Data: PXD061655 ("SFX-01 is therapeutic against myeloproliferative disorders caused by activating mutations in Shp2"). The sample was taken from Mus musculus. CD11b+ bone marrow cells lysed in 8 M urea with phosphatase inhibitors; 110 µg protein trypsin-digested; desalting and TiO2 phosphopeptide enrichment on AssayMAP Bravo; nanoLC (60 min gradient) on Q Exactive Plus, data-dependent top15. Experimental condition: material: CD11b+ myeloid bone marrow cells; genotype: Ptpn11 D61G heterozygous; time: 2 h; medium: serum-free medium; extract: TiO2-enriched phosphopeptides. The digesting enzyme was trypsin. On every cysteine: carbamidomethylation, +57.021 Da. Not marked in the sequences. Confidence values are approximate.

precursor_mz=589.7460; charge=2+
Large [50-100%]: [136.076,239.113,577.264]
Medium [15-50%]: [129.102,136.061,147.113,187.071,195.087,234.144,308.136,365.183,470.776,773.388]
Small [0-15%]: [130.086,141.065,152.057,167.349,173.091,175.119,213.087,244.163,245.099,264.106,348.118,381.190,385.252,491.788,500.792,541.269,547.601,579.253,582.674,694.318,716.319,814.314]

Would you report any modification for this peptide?
Yes, modified as follows: phosphorylation on S3.

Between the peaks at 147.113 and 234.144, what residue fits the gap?
The spacing of 87.031 matches serine (S), whose residue mass is 87.032.

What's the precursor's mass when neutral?
It is 1177.477 Da, since (m/z − 1.00728) × 2 gives that value.

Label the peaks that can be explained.
147.11: y1 +K
234.14: y2 +S
365.18: y3 +M
577.26: y5 +PD
773.39: y7 +PV
239.11: b2 +TH
814.31: b7
129.10: y1-H2O
130.09: y1-NH3
308.14: b3-H3PO4
213.09: int PD

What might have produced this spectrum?
#1 THS(ph)PVPDMSK (high)

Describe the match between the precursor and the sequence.
Against the calculated m/z of 589.7492, the error is -5.5 ppm.

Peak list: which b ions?
b2 and b7.